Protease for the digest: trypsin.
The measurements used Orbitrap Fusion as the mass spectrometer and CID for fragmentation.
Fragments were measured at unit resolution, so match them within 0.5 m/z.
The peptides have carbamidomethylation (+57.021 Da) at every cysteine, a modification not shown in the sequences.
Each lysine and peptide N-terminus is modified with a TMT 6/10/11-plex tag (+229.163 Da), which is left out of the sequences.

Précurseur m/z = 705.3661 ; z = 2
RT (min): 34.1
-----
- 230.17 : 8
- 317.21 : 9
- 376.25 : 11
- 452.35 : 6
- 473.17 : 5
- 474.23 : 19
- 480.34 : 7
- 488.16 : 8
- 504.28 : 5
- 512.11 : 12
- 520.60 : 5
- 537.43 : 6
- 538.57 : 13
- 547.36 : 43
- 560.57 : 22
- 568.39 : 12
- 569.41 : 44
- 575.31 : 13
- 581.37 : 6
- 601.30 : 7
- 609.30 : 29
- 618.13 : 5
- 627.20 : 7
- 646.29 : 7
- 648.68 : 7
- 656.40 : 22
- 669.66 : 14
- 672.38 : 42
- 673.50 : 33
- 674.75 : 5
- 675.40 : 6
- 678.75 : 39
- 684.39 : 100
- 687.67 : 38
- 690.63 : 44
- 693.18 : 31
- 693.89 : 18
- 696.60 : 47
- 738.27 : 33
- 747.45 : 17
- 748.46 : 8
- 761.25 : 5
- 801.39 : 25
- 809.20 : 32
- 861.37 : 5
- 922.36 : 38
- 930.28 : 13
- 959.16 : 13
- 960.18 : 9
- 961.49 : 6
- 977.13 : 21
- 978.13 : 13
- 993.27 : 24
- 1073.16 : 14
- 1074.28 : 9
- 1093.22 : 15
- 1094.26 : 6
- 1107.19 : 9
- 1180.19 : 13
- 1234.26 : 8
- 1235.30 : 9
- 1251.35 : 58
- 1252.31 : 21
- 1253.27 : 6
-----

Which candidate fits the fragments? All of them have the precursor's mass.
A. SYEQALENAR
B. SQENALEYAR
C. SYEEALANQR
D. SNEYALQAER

Selected: C, SYEEALANQR.

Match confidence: 0.99
Annotated peaks: 317.21 (b1); 452.35 (a2); 480.34 (b2); 488.16 (y4); 547.36 (y9 2+); 581.37 (a3); 601.30 (y5); 609.30 (b3); 672.38 (y6); 696.60 (precursor-H2O 2+); 738.27 (b4); 801.39 (y7); 809.20 (b5); 922.36 (b6); 930.28 (y8); 993.27 (b7); 1093.22 (y9); 1094.26 (y9 isotope); 1235.30 (b9)